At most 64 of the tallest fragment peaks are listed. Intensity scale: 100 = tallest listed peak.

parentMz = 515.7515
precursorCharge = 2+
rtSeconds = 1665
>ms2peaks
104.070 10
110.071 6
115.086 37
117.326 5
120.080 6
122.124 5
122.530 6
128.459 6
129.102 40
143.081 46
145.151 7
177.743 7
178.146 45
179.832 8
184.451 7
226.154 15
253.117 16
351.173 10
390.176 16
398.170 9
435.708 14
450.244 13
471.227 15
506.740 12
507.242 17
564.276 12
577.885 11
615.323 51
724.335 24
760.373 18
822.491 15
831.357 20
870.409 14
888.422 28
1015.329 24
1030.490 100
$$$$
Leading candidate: AADGTPKHSF, 0.90
Modified residues: none | Formula: C45H67N13O15 | Calculated monoisotopic mass: 1029.4880 Da | Bond coverage: 4 of 9 | From protein: E3 ubiquitin-protein ligase HECW2 (HECW2, Q9P2P5) | Protein positions: 377-386 | Neutral mass: 1029.488 Da | Order taken from the database: D3-T5, P6-K7, S9-F10
Peak identities: {"y2": 253.117, "y3": 390.176, "y5": 615.323, "y8": 888.422, "b2": 143.081, "y8-H2O": 870.409, "y8-H2O++": 435.708, "y9-H2O++": 471.227, "b5-H2O": 398.170, "b8-H2O": 760.373, "a2": 115.086, "prec-H2O++": 506.740, "prec-NH3++": 507.242, "prec": 1030.490, "internal PK": 226.154, "internal PKHS": 450.244, "H immonium": 110.071, "F immonium": 120.080}

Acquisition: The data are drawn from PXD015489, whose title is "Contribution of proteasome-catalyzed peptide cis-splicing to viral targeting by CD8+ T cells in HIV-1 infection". Taxonomy: Homo sapiens. Sample details: strain: CD4.221 HLA-C*03:03 transfectant; material: B cell line cells; treatment: HIV-1 NL4-3 infection; extract: HLA class I-bound peptides (W6/32 immunoprecipitation). No protease was added before measurement. Mass spectrometer: Orbitrap Fusion Lumos.